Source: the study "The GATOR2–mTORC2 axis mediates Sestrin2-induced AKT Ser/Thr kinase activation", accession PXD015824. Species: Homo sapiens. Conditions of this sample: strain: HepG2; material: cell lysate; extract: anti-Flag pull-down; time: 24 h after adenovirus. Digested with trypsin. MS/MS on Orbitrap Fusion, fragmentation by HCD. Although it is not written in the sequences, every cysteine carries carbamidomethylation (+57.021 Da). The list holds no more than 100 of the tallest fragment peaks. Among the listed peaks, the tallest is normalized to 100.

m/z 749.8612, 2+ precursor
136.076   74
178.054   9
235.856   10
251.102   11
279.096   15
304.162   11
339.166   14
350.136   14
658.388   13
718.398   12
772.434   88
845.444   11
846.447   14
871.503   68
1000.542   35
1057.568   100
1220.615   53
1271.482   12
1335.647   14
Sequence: YDYGEVNQLLER
Estimated confidence: 0.99
Modified residues: none
Theoretical neutral mass: 1497.7100 Da
Explained intensity: 86%
Bond coverage: 8 of 11
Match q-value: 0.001
What each peak is: imm Y at 136.076; a2+ at 251.102; b2+ at 279.096; y2+ at 304.162; internal-YGE at 350.136; y5+ at 658.388; y6+ at 772.434; y7+ at 871.503; y8+ at 1000.542; y9+ at 1057.568; y10+ at 1220.615; y11+ at 1335.647